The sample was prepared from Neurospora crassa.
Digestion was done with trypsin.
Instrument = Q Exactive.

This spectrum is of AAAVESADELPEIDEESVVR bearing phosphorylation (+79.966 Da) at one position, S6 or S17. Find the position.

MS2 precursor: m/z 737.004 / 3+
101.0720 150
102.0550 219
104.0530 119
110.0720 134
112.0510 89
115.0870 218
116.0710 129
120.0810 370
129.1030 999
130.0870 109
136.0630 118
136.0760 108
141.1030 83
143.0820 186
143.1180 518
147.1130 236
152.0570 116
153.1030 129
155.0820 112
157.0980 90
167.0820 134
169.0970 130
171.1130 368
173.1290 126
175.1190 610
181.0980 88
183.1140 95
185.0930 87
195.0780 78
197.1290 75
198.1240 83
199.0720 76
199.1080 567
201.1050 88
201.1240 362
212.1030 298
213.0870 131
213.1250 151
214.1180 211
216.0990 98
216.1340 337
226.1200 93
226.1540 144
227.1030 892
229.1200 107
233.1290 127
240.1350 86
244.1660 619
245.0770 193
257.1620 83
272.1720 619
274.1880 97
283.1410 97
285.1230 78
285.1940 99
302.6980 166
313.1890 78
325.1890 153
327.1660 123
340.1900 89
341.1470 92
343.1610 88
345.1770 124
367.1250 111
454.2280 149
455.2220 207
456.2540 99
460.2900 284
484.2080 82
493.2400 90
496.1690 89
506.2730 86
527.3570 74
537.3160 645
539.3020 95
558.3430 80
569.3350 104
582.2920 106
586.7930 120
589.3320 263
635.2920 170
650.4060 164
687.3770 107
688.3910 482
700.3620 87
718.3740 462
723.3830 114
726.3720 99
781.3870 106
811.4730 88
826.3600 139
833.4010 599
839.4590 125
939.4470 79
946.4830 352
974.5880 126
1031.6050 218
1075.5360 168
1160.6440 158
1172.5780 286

Modification site S6, peptide AAAVES[+79.9663]ADELPEIDEESVVR. When tested against y6 at 718.3740, y7 at 833.4010 and y8 at 946.4830, the placement at S6 holds and the placement at S17 does not.

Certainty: confident
Matched peaks: 102.0550 imm(E); 115.0870 a2; 143.0820 b2; 175.1190 y1; 214.1180 b3; 257.1620 y2-NH3; 274.1880 y2; 285.1940 a4; 313.1890 b4; 340.1900 int. ELP; 460.2900 y4; 582.2920 b7-H3PO4; 586.7930 y10++; 589.3320 y5; 700.3620 y6-H2O; 718.3740 y6; 826.3600 b9-H3PO4; 833.4010 y7; 939.4470 b10-H3PO4; 946.4830 y8; 1075.5360 y9; 1172.5780 y10